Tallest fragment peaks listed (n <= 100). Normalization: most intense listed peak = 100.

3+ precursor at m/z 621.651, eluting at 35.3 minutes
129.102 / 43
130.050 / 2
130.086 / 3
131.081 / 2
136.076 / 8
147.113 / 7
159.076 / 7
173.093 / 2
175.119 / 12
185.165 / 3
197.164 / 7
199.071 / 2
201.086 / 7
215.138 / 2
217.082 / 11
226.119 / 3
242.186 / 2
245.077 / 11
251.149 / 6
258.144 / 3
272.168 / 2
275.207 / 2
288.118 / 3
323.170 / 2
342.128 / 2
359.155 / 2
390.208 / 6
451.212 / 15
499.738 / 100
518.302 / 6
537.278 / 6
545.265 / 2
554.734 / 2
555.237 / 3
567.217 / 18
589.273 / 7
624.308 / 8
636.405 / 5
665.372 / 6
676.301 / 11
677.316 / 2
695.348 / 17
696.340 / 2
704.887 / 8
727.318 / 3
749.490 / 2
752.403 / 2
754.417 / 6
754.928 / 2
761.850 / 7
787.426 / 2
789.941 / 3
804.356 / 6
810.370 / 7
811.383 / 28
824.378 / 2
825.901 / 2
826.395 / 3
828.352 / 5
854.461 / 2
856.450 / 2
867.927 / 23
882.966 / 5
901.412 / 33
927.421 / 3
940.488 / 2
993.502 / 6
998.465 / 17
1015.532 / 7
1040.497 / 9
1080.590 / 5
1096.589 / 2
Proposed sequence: KLVYREYTDASFTNR (99%)
Modified residues: none
Formula: C83H127N23O26
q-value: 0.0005
Precursor neutral mass: 1861.931 Da
Peak labels: 136.076 [imm Y] | 175.119 [y1] | 242.186 [b2] | 288.118 [int TDA] | 390.208 [y3] | 537.278 [y4] | 624.308 [y5] | 695.348 [y6] | 761.850 [y12^2] | 810.370 [y7] | 811.383 [y13^2] | 867.927 [y14^2]

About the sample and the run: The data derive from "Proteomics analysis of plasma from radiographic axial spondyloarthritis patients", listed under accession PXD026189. The biological material was derived from Homo sapiens. Experimental condition: material: depleted plasma; time: baseline; treatment: none (pre-treatment); clinical group: axial spondyloarthritis, responder. Enzymatic digestion was performed using trypsin. Spectrometer: Q Exactive HF.